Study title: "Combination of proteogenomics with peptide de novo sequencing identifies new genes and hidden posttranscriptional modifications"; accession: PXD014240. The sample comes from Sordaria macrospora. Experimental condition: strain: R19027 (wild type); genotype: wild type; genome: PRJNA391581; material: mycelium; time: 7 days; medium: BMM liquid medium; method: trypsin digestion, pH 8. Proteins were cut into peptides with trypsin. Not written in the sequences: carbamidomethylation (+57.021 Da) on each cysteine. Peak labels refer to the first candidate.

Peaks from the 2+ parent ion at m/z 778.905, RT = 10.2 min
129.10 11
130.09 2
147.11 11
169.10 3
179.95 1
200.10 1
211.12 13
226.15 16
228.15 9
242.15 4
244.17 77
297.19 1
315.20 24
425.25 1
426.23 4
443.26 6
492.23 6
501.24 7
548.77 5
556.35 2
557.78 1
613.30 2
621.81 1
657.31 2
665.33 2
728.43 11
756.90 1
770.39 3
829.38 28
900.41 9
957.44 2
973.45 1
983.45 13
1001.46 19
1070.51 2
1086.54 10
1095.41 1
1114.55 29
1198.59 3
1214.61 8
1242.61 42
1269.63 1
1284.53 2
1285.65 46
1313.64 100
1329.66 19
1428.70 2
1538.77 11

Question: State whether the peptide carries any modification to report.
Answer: No reportable modification.

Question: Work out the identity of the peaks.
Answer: 1313.64 b13; 244.17 y2; 1285.65 a13; 1242.61 b12; 1114.55 b11; 829.38 b8; 315.20 y3; 1329.66 y13; 1001.46 b10; 226.15 y2-H2O; 983.45 b10-H2O; 211.12 b2-NH3; 728.43 y7; 129.10 y1-H2O; 147.11 y1; 900.41 b9; 228.15 b2; 1214.61 y12-H2O; 501.24 b10^2; 492.23 b10-H2O^2; 443.26 y4; 548.77 b11-H2O^2; 426.23 y4-NH3; 242.15 internal LQ; 770.39 p-NH3^2; 169.10 internal AP; 665.33 y13^2; 556.35 y5; 130.09 y1-NH3; 621.81 b12^2; 557.78 b11^2; 425.25 y4-H2O; 297.19 y3-H2O; 200.10 internal QA

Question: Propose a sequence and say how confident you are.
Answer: ARPSSNTDATLQAPK 0.99

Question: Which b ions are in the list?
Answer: b2, b8, b9, b10, b11, b12 and b13.

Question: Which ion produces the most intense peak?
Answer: At m/z 1313.64: b13, corresponding to the first 13 residues (ARPSSNTDATLQA), charge 1+.

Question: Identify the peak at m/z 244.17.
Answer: It is y2 at m/z 244.17: the last 2 residues (PK), charge 1+.